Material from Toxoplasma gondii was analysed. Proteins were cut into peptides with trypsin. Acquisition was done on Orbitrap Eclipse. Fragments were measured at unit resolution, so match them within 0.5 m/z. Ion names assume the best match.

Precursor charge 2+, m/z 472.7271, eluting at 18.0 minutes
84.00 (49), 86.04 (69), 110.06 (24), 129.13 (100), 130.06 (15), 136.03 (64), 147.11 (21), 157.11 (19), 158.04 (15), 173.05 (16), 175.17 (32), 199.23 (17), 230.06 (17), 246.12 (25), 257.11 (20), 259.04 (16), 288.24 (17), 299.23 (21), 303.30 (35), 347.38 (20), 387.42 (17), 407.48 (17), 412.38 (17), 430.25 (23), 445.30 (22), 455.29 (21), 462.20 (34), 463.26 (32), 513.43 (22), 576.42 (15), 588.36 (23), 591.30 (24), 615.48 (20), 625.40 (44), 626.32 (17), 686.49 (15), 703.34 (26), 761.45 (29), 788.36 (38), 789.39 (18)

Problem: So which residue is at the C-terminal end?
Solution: R, arginine.

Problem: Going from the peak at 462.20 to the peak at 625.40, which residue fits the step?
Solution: Gap of 163.20 observed, consistent with residue mass 163.06 for tyrosine (Y).

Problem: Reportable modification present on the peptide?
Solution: None to report.

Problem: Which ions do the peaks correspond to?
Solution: 175.17 is y1 +R, 246.12 is y2 +A, 347.38 is y3 +T, 462.20 is y4 +D, 625.40 is y5 +Y, 788.36 is y6 +Y, 157.11 is b2 +GV, 445.30 is y4-NH3, 129.13 is a2, 136.03 is imm. Y, 626.32 is y5 M+1, 789.39 is y6 M+1

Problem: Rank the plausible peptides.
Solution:
* GVYYDTAR (0.99)

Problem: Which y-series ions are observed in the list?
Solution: y1, y2, y3, y4, y5 and y6.